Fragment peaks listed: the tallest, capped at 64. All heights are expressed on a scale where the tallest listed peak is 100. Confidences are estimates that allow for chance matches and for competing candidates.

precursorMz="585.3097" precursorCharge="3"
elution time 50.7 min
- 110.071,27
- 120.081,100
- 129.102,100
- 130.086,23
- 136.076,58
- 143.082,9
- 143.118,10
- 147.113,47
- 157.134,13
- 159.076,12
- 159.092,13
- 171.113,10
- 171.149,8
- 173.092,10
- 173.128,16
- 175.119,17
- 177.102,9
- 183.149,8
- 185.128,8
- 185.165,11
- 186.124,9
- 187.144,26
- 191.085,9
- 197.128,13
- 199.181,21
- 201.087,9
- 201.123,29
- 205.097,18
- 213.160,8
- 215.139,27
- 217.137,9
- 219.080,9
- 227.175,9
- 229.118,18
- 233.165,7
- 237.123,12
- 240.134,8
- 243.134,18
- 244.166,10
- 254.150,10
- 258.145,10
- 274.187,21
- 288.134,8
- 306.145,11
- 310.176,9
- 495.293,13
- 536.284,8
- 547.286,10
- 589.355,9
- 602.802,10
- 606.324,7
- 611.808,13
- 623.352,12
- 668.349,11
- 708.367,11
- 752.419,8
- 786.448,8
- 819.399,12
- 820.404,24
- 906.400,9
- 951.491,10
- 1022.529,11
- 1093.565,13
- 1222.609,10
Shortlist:
1) FGTLIEAADNVQK[Carbamidomethyl]YK	0.90
Calculated mass: 1752.9046 Da | Precursor error: +1.5 ppm | Cleavages seen: 12 of 14 | Taxon: Sulfurospirillum multivorans | Residues whose order the peaks leave open: D9-V11
Peak identities: {"120.081": "Imm-F", "129.102": "y1-H2O", "130.086": "y1-NH3", "136.076": "Imm-Y", "147.113": "y1", "177.102": "a2", "205.097": "b2", "288.134": "b3-H2O", "306.145": "b3", "310.176": "y2", "495.293": "y3", "536.284": "y14+++", "547.286": "y9++", "602.802": "y10-H2O++", "606.324": "y4-NH3", "611.808": "y10++", "623.352": "y4", "668.349": "y11++", "951.491": "y7", "1022.529": "y8", "1093.565": "y9", "1222.609": "y10"}

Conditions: Species listed for the study: Sulfurospirillum multivorans and Sulfurospirillum cavolei NBRC 109482. Experimental condition: material: cells; extract: crude extract, short SDS gel cleanup. The digest was prepared with trypsin. Data were collected with HCD fragmentation on Orbitrap Fusion.